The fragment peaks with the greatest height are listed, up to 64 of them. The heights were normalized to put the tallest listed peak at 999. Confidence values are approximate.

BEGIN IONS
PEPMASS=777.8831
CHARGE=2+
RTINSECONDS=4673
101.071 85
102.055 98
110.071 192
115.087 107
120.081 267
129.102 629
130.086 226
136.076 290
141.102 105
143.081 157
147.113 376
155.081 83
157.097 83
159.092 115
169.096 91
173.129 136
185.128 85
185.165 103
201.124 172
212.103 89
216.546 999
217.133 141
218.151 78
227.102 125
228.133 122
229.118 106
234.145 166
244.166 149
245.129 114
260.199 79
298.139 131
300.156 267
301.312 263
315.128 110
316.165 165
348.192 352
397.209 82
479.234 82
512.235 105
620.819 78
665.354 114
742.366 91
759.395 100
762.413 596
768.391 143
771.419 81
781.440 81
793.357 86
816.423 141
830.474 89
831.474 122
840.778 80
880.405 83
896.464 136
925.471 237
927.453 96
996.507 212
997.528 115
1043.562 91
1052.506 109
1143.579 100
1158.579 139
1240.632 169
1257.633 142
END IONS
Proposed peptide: AAGDPFAYPGAGGLYK
Est. probability: 0.99
Other contenders: none in contention
PTMs: none | Calculated monoisotopic mass: 1553.7514 Da | Intensity explained: 39% | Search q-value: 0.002 | Protein match: SRC kinase signaling inhibitor 1 (Srcin1, A0A571BG39)
Peak annotations:
- y1 +K, 147.113
- y7, 665.354
- y8 +P, 762.413
- y9 +Y, 925.471
- y10 +A, 996.507
- y11 +F, 1143.579
- y12 +P, 1240.632
- y12^2+, 620.819
- y15^2+ +AGD, 742.366
- b2 +AA, 143.081
- b4 +GD, 315.128
- b8, 793.357
- y1-H2O, 129.102
- y1-NH3, 130.086
- a2, 115.087
- internal GGL, 228.133
- internal PFA, 316.165
- immonium F, 120.081
- immonium Y, 136.076

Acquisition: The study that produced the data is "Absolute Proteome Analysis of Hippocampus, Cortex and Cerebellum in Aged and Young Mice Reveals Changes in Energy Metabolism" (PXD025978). Sample: Mus musculus. The protease here was trypsin. The instrument was Q Exactive HF, and the fragmentation method was HCD.